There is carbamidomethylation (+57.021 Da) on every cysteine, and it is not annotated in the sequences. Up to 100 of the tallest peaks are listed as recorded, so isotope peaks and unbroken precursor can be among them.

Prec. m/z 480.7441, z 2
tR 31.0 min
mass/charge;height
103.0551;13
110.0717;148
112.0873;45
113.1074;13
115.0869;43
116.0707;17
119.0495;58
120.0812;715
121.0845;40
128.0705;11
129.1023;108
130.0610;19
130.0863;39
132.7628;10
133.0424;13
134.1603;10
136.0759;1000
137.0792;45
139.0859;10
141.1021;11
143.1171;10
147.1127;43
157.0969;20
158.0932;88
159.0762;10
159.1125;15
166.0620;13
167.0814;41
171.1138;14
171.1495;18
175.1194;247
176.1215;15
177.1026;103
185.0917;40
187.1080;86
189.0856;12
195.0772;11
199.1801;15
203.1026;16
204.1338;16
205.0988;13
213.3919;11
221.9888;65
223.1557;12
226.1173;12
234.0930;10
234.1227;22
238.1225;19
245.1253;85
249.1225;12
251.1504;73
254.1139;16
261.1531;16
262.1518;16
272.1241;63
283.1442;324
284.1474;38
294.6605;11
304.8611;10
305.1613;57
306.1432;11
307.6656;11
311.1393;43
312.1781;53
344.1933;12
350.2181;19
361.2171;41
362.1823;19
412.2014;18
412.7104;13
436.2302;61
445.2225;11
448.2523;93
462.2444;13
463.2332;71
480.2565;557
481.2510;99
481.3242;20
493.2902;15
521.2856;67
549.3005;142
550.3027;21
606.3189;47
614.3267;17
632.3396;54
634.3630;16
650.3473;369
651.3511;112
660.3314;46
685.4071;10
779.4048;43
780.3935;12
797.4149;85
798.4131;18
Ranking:
- YFTTSVSR | firm, 99%
Calculated monoisotopic mass: 959.4712 Da
Precursor mass error: +2.5 ppm
Explained intensity: 61%
Backbone bonds with an ion: 7 of 7
Measured neutral mass: 959.474 Da
Residues whose order the peaks leave open: none
Explained peaks: [(112.0873, "R-NH3 immonium"), (120.0812, "F immonium"), (121.0845, "F immonium iso1"), (136.0759, "Y immonium"), (137.0792, "Y immonium iso1"), (158.0932, "y1-NH3"), (159.1125, "internal SV-CO"), (175.1194, "y1"), (176.1215, "y1 iso1"), (185.0917, "internal TT-H2O"), (187.1080, "internal SV"), (189.0856, "internal TS"), (203.1026, "internal TT"), (245.1253, "y2-NH3"), (249.1225, "internal FT"), (262.1518, "y2"), (283.1442, "a2"), (284.1474, "a2 iso1"), (311.1393, "b2"), (344.1933, "y3-NH3"), (361.2171, "y3"), (448.2523, "y4"), (549.3005, "y5"), (550.3027, "y5 iso1"), (632.3396, "y6-H2O"), (650.3473, "y6"), (651.3511, "y6 iso1"), (779.4048, "y7-H2O"), (780.3935, "y7-NH3"), (797.4149, "y7"), (798.4131, "y7 iso1")]

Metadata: Organism: Homo sapiens. Sample details: material: liver tissue; method: LC-MS/MS, Q Exactive HF. The fragmentation method was HCD.